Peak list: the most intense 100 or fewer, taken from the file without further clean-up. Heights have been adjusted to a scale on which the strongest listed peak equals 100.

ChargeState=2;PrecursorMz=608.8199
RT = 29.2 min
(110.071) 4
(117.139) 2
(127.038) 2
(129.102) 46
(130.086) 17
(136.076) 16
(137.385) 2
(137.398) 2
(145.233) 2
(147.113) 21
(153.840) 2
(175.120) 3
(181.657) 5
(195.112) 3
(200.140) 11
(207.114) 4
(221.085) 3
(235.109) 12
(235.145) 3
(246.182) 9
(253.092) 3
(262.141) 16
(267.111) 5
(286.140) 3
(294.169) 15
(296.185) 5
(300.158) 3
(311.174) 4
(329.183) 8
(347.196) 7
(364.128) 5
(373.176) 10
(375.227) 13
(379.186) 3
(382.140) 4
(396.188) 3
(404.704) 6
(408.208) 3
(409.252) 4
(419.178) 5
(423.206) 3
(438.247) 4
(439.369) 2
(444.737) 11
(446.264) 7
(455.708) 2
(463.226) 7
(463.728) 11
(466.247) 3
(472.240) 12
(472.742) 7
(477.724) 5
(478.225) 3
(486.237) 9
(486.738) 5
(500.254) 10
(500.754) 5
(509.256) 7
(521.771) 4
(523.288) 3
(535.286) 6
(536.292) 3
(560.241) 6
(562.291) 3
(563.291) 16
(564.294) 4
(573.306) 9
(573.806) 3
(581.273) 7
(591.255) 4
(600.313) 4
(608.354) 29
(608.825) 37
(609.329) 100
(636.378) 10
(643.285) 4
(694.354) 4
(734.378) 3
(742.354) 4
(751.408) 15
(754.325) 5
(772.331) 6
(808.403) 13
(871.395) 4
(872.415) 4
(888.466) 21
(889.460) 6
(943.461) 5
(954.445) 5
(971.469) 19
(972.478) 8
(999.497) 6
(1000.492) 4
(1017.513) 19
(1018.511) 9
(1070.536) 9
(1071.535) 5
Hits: {"AKEHDLNYVK": "confident"}
Chemical formula: C54H85N15O17 | Calculated monoisotopic mass: 1215.6248 Da | Error: +0.4 ppm | Protein: Succinate--CoA ligase [ADP-forming] subunit beta (sucC, P9WGC5) | Location: 237-246 | Species: Mycobacterium tuberculosis | Neutral mass: 1215.625 Da
Fragment matches: 110.071 is imm. H | 129.102 is y1-H2O+ | 130.086 is y1-NH3+ | 136.076 is imm. Y | 147.113 is y1+ | 200.140 is b2+ | 246.182 is y2+ | 267.111 is int EH | 311.174 is b3-H2O+ | 329.183 is b3+ | 364.128 is int EHD-H2O | 382.140 is int EHD | 396.188 is b7-NH3++ | 404.704 is b7++ | 409.252 is y3+ | 438.247 is a4+ | 444.737 is y7++ | 466.247 is b4+ | 477.724 is b8-NH3++ | 478.225 is b8-NH3++ M+1 | 486.237 is b8++ | 486.738 is b8++ M+1 | 500.254 is y8-H2O++ | 500.754 is y8-H2O++ M+1 | 509.256 is y8++ | 523.288 is y4+ | 573.306 is y9++ | 573.806 is y9++ M+1 | 581.273 is b5+ | 600.313 is p-NH3++ | 608.825 is p++ | 636.378 is y5+ | 694.354 is b6+ | 734.378 is y6-NH3+ | 751.408 is y6+ | 808.403 is b7+ | 888.466 is y7+ | 954.445 is b8-NH3+ | 971.469 is b8+ | 972.478 is b8+ M+1 | 999.497 is y8-H2O+ | 1000.492 is y8-H2O+ M+1 | 1017.513 is y8+ | 1018.511 is y8+ M+1 | 1070.536 is b9+ | 1071.535 is b9+ M+1

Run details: Sampled organism(s): Mycobacterium tuberculosis H37Rv. The digest was prepared with trypsin. Source instrument: Orbitrap Eclipse.